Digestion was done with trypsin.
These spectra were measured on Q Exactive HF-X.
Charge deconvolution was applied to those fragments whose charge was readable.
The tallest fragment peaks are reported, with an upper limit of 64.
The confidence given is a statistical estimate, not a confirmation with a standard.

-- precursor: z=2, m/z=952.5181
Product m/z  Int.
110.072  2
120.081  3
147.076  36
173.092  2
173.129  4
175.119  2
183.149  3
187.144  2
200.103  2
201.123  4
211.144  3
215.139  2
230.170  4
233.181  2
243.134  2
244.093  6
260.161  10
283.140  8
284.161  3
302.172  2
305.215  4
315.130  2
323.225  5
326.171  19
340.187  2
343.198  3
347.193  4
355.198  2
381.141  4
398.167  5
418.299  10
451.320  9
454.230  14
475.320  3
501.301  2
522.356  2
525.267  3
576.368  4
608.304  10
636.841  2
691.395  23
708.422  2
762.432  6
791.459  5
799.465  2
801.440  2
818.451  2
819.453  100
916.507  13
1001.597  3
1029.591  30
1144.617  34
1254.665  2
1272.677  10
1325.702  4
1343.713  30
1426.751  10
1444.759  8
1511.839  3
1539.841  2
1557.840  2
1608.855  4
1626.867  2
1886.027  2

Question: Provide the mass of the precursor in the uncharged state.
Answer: 1903.022 Da; that is (m/z − 1.00728) times 2.

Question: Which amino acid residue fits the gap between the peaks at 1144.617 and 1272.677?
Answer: It works out to 128.060, which fits glutamine (Q) (residue mass 128.059).

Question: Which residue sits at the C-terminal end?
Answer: Q (glutamine).

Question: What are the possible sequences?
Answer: (+304.21)-LGTDQPLDQATISLQ
ID confidence: 99%

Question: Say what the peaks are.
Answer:
- b5, 819.453
- y1, 147.076
- b8, 1144.617
- b7, 1029.591
- b10, 1343.713
- b4, 691.395
- internal-PLD, 326.171
- internal-DQPL, 454.230
- b6, 916.507
- b1, 418.299
- b9, 1272.677
- b11-18, 1426.751
- y2, 260.161
- b11, 1444.759
- internal-DQ, 244.093
- a5, 791.459
- b3, 576.368
- y3, 347.193
- intact tag, 305.215
- internal-IS-28, 173.129
- internal-IS, 201.123
- b10-18, 1325.702
- internal-PLDQA, 525.267
- internal-TIS-18, 284.161
- a7, 1001.597
- internal-PL, 211.144
- internal-PL-28, 183.149
- b2, 475.320
- b5-18, 801.440
- b13-18, 1626.867
- internal-QA, 200.103
- b12-18, 1539.841
- internal-DQA, 315.130
- b12, 1557.840
- internal-TI, 215.139
- b9-18, 1254.665
- internal-TI-28, 187.144
- internal-TIS, 302.172
- internal-AT, 173.092
- y2-17, 243.134